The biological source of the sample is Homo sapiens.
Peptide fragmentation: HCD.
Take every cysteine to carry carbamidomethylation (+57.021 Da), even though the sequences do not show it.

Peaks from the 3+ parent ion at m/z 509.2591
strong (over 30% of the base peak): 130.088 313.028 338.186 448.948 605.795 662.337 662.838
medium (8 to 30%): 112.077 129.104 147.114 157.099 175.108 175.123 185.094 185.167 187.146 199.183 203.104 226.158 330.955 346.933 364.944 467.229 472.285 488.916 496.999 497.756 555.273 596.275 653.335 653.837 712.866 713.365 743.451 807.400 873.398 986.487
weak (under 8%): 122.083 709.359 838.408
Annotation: y10++ isotope at 662.838, y10++ at 662.337, y2 at 338.186, y9++ at 605.795, a2 at 175.108, y7++ at 497.756, b2 at 203.104, b2-H2O at 185.094, y11++ isotope at 713.365, y11++ at 712.866, y1 at 175.123, y3 at 467.229, y8++ at 555.273, y4 at 596.275, y10-H2O++ isotope at 653.837, y10-H2O++ at 653.335, y5 at 709.359, y6 at 838.408
ID: TTLTDRELEEYR (very strong, 99%)
Calculated mass: 1524.7420 Da
Precursor error: +8.8 ppm
Bond coverage: 11 of 11
From protein: Alpha-adducin (ADD1, P35611)
Location: 565-576
Neutral mass: 1524.755 Da